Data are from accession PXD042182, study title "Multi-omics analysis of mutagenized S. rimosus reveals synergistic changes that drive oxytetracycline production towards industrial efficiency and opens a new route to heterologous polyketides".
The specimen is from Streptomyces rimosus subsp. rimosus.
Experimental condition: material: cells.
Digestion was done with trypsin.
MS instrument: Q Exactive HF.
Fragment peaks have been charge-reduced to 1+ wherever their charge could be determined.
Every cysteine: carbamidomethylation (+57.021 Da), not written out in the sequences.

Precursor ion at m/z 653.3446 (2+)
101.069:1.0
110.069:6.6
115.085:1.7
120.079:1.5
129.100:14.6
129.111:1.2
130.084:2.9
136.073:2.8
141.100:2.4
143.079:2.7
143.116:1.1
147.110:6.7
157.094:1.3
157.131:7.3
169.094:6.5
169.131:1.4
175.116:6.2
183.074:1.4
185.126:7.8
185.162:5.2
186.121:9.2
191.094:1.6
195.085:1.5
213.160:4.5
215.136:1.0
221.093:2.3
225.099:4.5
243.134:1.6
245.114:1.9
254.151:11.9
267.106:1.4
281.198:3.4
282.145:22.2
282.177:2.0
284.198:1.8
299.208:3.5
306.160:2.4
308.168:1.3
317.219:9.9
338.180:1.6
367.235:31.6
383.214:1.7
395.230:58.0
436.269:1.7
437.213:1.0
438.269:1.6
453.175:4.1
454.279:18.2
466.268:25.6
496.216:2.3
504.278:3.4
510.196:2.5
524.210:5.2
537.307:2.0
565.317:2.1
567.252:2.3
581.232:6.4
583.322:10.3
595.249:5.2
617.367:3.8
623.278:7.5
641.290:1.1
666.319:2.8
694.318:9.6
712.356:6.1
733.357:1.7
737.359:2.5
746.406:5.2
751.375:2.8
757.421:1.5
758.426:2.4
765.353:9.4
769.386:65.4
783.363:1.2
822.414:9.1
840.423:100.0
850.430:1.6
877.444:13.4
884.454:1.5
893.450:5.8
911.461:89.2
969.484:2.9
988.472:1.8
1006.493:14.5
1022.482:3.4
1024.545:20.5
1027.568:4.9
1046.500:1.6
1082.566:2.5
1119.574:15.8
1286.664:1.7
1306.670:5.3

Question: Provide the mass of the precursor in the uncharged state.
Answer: With 1.00728 as the proton mass, (m/z − 1.00728) × 2 = 1304.675 Da.

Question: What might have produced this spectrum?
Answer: (-17.03)-QAVLAAGEEHGLK - 99%

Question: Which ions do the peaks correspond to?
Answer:
| m/z | ion |
|---|---|
| 110.07 | immonium H |
| 213.16 | VL internal |
| 254.15 | a3 |
| 282.15 | b3 |
| 284.20 | AVL internal |
| 299.21 | y3-18 |
| 317.22 | y3 |
| 367.24 | a4 |
| 395.23 | b4 |
| 436.27 | y4-18 |
| 437.21 | EHGL internal |
| 438.27 | a5 |
| 453.18 | GEEH internal |
| 454.28 | y4 |
| 466.27 | b5 |
| 537.31 | b6 |
| 583.32 | y5 |
| 751.38 | y7-18 |
| 769.39 | y7 |
| 822.41 | y8-18 |
| 840.42 | y8 |
| 893.45 | y9-18 |
| 911.46 | y9 |
| 1024.55 | y10 |
| 1046.50 | b11 |

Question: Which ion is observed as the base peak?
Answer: m/z 840.423 is assigned as y8, that is, the last 8 residues (AGEEHGLK), charge 1+.

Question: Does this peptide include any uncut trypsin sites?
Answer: There are none.